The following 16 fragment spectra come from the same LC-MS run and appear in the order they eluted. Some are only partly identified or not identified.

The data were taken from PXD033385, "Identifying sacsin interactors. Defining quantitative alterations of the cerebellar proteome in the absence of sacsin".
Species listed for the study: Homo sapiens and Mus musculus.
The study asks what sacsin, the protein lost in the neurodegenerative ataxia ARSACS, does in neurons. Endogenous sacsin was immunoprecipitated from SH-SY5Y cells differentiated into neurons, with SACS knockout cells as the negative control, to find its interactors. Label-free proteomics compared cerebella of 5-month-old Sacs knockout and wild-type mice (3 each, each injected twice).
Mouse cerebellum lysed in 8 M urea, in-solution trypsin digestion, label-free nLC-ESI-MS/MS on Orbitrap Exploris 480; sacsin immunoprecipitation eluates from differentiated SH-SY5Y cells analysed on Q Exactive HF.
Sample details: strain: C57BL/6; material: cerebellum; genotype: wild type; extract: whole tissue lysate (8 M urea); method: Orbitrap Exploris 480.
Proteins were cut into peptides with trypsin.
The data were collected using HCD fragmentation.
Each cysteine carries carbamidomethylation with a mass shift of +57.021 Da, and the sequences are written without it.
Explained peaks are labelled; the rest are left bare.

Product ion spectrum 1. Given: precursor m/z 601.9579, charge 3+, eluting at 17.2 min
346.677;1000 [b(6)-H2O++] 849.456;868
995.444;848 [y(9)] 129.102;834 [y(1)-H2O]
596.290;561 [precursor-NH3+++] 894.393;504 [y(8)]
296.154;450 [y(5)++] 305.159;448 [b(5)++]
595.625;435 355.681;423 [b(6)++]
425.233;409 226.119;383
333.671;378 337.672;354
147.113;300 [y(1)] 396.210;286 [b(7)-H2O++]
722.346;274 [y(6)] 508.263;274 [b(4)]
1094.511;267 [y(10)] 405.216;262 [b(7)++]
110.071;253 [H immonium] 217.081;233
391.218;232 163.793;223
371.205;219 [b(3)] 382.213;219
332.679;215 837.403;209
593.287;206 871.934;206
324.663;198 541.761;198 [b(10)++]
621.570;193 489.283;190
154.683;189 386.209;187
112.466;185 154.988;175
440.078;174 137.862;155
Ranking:
1) RVDHTTVTGN(deam)MQTSQK 0.95
Mass error: -3.5 ppm
Organism: Mus musculus
Neutral mass: 1802.852 Da

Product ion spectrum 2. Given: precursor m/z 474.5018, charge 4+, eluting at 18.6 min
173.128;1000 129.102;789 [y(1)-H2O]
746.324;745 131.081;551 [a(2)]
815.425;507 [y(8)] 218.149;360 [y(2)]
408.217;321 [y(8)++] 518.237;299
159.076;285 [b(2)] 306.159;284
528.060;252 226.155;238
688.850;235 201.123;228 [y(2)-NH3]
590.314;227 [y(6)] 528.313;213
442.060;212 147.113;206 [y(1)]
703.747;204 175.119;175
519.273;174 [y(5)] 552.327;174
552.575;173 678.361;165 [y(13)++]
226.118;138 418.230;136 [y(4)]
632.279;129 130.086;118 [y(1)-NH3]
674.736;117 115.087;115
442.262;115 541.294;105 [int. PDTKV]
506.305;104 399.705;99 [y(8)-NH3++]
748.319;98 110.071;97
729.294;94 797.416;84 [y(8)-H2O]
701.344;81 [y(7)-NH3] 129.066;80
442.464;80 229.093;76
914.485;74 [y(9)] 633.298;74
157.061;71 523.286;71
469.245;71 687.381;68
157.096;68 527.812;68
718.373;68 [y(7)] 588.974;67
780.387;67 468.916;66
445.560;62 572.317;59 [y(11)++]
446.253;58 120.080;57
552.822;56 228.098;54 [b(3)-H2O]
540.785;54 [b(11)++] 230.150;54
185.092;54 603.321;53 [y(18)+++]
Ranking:
1) SASS(-h2o)PKPDTKVPQATAEAK 0.40
2) SAS(-h2o)SPKPDTKVPQATAEAK 0.40
3) another sequence or form 0.20
Organism: Mus musculus
Neutral mass: 1893.978 Da

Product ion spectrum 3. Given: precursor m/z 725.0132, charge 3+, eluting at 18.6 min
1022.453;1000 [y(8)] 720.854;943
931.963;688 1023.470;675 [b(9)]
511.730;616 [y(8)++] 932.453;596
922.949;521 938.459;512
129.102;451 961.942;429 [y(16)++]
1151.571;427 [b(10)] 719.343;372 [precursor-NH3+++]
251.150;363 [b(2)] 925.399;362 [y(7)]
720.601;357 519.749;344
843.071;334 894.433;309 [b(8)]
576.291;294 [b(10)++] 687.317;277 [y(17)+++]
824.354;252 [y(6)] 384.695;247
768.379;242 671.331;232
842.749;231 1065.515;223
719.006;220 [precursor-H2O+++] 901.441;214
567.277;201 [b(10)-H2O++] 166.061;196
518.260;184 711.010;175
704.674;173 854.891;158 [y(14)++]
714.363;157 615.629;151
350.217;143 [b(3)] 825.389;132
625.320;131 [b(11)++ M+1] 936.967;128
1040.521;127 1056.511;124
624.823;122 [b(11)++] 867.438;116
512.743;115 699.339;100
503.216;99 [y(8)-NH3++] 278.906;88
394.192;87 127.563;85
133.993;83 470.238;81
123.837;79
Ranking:
1) IHVDRGSEEKPTQEN(deam)NYR 0.55
2) IHVDRGSEEKPTQENN(deam)YR 0.20
3) IHVDRGSEEKPTQ(deam)ENNYR 0.15
Organism: Mus musculus
Neutral mass: 2172.018 Da

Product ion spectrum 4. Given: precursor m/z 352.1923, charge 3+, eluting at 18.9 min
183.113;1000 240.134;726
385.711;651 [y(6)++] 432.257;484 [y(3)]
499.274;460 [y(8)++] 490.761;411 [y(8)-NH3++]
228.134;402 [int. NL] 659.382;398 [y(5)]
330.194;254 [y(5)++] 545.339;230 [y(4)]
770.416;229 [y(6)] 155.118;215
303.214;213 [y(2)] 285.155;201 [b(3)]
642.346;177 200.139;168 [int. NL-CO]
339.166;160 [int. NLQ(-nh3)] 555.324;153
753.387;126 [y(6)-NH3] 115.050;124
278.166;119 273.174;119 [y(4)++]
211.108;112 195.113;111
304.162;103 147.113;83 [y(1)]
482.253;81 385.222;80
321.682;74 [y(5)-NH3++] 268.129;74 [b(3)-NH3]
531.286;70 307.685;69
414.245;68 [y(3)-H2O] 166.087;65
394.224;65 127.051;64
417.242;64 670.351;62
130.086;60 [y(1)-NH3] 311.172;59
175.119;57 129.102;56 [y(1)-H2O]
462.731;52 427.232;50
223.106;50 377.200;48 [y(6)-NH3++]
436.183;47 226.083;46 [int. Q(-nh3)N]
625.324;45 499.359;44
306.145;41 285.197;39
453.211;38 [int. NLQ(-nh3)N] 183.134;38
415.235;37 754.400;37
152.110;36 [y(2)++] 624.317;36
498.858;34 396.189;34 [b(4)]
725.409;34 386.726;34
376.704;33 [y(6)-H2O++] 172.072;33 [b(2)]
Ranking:
1) GNLQ(-nh3)NLERK 0.65
2) GNLQN(-nh3)LERK 0.05
3) another sequence or form 0.30
Neutral mass: 1053.555 Da

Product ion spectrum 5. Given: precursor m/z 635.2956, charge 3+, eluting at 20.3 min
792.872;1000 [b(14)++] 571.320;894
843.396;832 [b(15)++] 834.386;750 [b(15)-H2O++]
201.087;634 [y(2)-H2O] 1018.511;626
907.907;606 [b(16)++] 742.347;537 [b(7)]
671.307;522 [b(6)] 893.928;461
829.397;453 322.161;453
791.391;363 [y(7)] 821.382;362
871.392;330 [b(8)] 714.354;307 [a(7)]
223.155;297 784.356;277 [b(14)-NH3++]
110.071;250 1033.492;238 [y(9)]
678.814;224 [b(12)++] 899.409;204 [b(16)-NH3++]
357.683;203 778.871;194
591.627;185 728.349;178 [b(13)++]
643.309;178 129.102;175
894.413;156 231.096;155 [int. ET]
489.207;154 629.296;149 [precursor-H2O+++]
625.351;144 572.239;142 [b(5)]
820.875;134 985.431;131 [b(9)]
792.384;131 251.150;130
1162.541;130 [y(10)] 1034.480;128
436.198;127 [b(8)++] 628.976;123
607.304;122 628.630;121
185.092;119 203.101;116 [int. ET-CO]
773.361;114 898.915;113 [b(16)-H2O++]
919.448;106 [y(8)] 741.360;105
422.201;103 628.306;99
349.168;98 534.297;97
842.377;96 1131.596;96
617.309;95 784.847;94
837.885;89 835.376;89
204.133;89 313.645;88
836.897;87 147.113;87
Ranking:
1) GERN(deam)NVAENQSRVETEA 0.50
2) GERNN(deam)VAENQSRVETEA 0.50
Organism: Mus musculus
Neutral mass: 1902.865 Da

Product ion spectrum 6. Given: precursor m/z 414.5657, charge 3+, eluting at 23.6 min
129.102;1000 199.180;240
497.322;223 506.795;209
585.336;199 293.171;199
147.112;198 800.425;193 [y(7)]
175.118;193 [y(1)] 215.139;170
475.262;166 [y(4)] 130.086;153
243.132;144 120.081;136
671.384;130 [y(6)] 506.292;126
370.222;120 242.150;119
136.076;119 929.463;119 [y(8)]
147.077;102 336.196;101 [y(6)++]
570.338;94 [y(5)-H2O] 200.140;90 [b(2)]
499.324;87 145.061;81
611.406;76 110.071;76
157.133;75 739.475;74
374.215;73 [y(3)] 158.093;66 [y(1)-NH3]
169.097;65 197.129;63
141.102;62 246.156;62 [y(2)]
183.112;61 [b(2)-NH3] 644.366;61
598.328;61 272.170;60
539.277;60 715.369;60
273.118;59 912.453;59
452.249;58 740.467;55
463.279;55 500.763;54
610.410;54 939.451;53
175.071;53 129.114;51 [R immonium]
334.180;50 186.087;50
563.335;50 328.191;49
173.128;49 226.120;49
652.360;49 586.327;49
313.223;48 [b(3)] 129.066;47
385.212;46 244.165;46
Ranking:
1) AKLEET(-h2o)ITQAR 0.70
2) AKLEETIT(-h2o)QAR 0.05
3) another sequence or form 0.25
Neutral mass: 1240.675 Da

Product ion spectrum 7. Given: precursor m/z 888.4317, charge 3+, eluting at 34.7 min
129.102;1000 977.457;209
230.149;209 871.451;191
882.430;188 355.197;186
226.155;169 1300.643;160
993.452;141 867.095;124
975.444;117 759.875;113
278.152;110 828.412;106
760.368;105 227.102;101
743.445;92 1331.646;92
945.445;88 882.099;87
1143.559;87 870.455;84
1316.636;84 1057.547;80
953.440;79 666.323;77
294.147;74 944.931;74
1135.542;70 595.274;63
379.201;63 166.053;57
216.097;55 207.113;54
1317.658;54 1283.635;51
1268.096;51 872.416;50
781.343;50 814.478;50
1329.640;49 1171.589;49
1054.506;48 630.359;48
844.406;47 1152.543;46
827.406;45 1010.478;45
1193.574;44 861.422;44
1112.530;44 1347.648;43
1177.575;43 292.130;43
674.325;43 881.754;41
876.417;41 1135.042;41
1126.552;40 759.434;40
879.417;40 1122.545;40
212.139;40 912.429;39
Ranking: no confident match
Neutral mass: 2662.273 Da

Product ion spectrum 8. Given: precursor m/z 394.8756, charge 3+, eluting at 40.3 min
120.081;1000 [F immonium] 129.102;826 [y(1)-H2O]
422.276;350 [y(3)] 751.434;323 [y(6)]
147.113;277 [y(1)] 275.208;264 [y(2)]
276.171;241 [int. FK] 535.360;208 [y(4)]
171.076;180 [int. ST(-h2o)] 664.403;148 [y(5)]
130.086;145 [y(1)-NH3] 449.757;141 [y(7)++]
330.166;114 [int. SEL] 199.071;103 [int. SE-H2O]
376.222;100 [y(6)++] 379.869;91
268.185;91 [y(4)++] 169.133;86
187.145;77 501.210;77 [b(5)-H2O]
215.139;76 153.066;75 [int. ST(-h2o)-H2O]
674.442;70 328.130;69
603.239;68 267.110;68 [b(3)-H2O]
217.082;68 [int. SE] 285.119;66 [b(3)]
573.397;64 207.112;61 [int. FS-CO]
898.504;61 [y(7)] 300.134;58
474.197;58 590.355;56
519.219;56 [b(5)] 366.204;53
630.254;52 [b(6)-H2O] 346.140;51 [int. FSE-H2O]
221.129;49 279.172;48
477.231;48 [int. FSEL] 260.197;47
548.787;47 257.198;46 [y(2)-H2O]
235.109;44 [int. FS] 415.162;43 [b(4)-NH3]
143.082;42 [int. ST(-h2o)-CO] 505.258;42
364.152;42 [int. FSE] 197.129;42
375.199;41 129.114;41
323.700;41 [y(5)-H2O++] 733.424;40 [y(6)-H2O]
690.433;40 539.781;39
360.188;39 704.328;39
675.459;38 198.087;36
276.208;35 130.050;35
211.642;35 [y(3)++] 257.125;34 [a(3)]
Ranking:
1) NST(-h2o)FSELFKK 0.40
2) NS(-h2o)TFSELFKK 0.25
3) NS(-h2o)TFSEIFKK 0.25
Neutral mass: 1181.605 Da

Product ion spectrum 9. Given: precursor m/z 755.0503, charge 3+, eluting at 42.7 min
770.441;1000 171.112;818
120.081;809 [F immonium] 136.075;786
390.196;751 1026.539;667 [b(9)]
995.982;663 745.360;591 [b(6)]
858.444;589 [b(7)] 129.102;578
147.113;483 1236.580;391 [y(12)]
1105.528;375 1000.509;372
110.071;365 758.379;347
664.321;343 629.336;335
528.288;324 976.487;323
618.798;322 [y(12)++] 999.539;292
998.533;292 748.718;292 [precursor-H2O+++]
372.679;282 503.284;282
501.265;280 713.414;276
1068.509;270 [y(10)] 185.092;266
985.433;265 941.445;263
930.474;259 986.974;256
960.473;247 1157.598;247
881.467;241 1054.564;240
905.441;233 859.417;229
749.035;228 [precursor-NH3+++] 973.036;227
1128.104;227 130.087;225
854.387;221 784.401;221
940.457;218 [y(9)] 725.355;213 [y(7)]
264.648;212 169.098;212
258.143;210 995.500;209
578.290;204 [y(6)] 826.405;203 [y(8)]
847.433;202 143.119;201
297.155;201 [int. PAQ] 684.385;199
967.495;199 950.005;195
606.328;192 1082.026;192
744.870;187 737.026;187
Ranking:
1) SRIMEQIPAPAQNTFSASSAR with an M+1 precursor 0.90
Organism: Mus musculus
Neutral mass: 2262.129 Da (M+1 peak)

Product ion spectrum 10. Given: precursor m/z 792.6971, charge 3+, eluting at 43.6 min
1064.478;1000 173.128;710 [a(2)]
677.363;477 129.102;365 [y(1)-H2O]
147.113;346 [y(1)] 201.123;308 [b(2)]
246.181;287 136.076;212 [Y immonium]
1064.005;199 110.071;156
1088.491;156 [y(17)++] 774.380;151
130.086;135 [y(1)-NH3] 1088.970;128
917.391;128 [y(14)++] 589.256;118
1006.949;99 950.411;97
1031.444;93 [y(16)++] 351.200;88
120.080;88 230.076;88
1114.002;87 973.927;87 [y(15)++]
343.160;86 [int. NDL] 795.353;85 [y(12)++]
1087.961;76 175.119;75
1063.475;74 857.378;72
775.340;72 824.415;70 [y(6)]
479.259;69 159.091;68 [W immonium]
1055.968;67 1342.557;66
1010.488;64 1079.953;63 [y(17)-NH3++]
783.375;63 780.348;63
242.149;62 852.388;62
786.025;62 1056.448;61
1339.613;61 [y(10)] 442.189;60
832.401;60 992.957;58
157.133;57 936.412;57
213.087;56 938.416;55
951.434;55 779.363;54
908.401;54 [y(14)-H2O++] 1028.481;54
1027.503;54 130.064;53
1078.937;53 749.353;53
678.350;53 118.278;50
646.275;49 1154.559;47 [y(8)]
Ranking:
1) TVNDLEDSYGQQW(ox)TYEQRK 0.30
2) another sequence or form 0.70
Neutral mass: 2375.069 Da

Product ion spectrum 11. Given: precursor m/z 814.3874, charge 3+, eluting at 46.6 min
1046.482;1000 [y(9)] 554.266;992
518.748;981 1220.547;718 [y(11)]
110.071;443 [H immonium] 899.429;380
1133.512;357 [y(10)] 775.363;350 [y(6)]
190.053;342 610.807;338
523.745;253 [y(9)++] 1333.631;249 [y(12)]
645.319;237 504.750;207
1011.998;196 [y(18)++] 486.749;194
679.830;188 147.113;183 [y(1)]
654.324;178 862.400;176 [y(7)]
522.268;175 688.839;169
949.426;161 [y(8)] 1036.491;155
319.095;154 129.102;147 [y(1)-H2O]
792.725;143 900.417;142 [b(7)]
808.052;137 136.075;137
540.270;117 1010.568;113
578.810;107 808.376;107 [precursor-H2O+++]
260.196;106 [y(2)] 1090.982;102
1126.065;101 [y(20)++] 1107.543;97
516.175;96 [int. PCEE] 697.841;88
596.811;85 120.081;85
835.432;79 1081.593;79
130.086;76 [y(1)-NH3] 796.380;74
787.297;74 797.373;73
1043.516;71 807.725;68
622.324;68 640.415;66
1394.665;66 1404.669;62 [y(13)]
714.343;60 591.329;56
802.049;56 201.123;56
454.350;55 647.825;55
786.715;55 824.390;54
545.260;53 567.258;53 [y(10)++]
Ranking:
1) (carb)-M(ox)EVPRLDHALSSPSSPCEEIK 0.80
2) another sequence or form 0.20
Neutral mass: 2440.140 Da

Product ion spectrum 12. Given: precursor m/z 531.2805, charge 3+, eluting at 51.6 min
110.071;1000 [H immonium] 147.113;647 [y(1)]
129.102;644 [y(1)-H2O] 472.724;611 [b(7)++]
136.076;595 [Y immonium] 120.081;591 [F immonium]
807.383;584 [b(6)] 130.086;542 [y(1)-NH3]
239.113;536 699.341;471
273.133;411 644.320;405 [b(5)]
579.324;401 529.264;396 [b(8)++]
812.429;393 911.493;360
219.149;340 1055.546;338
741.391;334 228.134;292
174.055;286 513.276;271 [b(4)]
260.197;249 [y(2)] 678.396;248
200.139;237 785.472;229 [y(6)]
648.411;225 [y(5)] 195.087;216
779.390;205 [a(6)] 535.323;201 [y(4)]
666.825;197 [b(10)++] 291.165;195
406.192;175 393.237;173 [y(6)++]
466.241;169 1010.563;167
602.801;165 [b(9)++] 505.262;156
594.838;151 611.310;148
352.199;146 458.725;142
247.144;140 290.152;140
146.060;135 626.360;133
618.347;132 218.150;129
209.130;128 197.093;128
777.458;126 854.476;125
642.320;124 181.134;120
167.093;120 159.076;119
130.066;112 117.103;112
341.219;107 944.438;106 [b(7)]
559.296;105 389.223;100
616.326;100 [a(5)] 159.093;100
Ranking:
1) RLENMYHLFQLK 0.85
2) another sequence or form 0.15
Mass error: -9.0 ppm
Neutral mass: 1590.820 Da

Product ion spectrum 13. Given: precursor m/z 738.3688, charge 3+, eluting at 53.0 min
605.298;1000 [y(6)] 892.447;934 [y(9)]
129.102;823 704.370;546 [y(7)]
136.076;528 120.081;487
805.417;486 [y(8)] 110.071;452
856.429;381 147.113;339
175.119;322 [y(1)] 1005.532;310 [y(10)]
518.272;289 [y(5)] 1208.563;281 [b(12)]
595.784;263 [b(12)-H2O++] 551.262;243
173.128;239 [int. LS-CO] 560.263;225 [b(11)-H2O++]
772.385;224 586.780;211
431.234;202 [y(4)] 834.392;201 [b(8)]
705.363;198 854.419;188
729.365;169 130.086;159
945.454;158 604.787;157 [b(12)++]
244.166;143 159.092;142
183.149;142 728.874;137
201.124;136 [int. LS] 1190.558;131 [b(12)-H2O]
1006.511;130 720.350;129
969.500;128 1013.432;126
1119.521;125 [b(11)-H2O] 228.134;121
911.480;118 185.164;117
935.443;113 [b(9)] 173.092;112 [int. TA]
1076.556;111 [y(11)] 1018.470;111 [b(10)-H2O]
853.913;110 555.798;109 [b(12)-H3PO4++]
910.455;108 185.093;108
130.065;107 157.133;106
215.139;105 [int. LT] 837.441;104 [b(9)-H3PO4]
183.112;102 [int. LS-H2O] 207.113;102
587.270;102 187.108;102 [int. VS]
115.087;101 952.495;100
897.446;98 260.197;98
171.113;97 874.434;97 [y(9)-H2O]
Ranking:
1) SGS(ph)PGRVLTTTALSTVSSGAQR 0.80
2) S(ph)GSPGRVLTTTALSTVSSGAQR 0.05
Organism: Mus musculus
Neutral mass: 2212.085 Da

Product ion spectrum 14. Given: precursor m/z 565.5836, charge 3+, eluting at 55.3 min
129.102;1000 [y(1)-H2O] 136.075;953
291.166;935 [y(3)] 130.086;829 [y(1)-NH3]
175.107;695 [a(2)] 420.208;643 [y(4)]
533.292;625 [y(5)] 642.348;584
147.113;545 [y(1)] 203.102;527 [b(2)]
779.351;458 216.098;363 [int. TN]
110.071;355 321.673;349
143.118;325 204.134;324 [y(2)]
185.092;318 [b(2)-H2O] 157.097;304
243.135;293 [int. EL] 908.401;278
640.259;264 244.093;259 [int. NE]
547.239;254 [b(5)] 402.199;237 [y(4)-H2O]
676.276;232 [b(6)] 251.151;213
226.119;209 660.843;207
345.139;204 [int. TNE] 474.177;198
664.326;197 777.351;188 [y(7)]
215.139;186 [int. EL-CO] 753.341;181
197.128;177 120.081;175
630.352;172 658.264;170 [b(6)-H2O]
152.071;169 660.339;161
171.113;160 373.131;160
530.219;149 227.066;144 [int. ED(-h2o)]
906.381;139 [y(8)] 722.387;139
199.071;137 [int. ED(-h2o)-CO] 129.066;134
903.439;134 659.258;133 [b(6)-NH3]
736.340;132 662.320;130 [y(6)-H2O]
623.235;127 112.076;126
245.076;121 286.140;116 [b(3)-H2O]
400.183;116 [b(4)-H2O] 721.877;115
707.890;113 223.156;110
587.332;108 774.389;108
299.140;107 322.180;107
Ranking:
1) TTTNEELED(-h2o)M(ox)LESGK 0.75
2) TTTNEE(-h2o)LEDM(ox)LESGK 0.05
3) TTTNEELE(-h2o)DM(ox)LESGK 0.05
4) another sequence or form 0.15
Neutral mass: 1693.729 Da

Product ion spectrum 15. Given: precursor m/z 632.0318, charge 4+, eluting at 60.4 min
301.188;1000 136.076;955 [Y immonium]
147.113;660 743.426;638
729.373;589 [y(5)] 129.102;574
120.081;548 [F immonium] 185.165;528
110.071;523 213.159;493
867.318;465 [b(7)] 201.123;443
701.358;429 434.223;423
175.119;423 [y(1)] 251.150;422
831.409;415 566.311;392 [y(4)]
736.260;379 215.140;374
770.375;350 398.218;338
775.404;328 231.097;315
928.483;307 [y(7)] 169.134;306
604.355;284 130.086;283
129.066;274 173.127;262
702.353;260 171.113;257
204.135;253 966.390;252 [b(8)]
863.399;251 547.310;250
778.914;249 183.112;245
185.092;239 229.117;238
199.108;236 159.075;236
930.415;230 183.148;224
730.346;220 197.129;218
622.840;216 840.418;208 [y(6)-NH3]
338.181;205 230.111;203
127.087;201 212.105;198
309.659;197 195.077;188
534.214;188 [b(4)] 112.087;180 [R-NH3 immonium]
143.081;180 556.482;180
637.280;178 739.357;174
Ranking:
1) MRDMGEM(ox)VTQGQTDAQYMFLR with an M+1 precursor 0.40
2) MRDM(ox)GEMVTQGQTDAQYMFLR with an M+1 precursor 0.30
3) M(ox)RDMGEMVTQGQTDAQYMFLR with an M+1 precursor 0.20
Neutral mass: 2524.098 Da (M+1 peak)

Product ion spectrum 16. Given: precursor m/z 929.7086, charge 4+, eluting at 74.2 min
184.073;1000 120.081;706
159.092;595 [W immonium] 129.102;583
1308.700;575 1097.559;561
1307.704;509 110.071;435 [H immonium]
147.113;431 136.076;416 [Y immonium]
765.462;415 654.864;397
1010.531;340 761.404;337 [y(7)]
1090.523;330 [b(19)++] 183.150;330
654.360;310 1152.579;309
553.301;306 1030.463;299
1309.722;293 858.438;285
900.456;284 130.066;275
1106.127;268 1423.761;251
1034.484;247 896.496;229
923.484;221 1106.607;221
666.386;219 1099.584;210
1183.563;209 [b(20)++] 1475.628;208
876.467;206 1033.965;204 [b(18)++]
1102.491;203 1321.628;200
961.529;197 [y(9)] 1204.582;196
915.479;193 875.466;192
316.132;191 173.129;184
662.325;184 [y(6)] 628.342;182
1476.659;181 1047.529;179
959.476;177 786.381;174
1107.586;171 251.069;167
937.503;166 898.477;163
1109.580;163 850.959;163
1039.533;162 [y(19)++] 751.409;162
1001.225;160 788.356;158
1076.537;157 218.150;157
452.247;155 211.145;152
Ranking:
1) SYMSPERLQGTHYSVQSDIWSMGLSLVEMAVGR with an M+1 precursor 0.50
2) another sequence or form 0.50
Neutral mass: 3714.805 Da (M+1 peak)